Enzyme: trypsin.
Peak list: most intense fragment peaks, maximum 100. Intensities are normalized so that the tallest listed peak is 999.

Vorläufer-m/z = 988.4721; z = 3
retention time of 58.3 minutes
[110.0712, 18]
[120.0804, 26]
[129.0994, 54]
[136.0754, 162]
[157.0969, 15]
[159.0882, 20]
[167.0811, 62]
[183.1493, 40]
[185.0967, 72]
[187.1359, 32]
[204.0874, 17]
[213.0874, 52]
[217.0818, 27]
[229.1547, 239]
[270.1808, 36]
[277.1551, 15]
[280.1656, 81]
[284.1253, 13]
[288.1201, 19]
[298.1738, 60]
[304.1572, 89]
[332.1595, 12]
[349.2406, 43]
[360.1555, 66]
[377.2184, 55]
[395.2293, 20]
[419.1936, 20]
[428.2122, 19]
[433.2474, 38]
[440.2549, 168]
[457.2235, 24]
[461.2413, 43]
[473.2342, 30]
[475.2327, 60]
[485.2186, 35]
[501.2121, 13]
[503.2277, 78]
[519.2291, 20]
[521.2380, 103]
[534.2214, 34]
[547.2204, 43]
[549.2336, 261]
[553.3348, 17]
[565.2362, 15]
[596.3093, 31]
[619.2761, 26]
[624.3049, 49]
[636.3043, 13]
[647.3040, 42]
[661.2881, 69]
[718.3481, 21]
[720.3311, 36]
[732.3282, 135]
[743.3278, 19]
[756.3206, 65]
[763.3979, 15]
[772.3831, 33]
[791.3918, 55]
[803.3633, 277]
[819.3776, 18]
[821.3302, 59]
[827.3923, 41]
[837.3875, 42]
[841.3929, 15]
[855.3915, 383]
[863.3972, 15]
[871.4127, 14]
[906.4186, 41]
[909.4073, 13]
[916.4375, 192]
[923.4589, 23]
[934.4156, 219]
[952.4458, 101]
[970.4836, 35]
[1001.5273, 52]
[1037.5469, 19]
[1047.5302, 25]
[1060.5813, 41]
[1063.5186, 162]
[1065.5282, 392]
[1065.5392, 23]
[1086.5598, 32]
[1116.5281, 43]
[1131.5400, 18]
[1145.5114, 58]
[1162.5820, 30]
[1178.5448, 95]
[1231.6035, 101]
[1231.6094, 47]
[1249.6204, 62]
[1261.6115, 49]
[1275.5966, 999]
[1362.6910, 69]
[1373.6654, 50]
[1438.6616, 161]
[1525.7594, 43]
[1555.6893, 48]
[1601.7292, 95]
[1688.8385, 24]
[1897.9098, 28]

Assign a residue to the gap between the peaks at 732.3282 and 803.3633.
Gap of 71.0351 observed, consistent with residue mass 71.0371 for alanine (A).

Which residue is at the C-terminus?
R, that is, arginine.

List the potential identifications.
KEM[Oxidation]STYVPLPSIYYPDFIAANQDER
Assignment confidence: 99%

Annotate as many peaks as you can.
304.1572 y2, 419.1936 y3, 661.2881 y5, 732.3282 y6, 803.3633 y7, 916.4375 y8, 1063.5186 y9, 1178.5448 y10, 1275.5966 y11, 1438.6616 y12, 1601.7292 y13, 756.3206 b6, 855.3915 b7, 952.4458 b8, 1065.5282 b9, 1162.5820 b10, 1249.6204 b11, 1362.6910 b12, 1525.7594 b13, 1688.8385 b14, 428.2122 b4-CH4SO, 791.3918 b7-CH4SO, 837.3875 b7-H2O, 1001.5273 b9-CH4SO, 1047.5302 b9-H2O, 1231.6035 b11-H2O, 827.3923 a7, 213.0874 int PD, 277.1551 int IY, 280.1656 int LPS-H2O, 298.1738 int LPS, 360.1555 int PDF, 395.2293 int PLPS, 461.2413 int TYVP, 624.3049 int PSIYY, 120.0804 immonium F, 136.0754 immonium Y

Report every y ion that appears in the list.
y2, y3, y5, y6, y7, y8, y9, y10, y11, y12 and y13.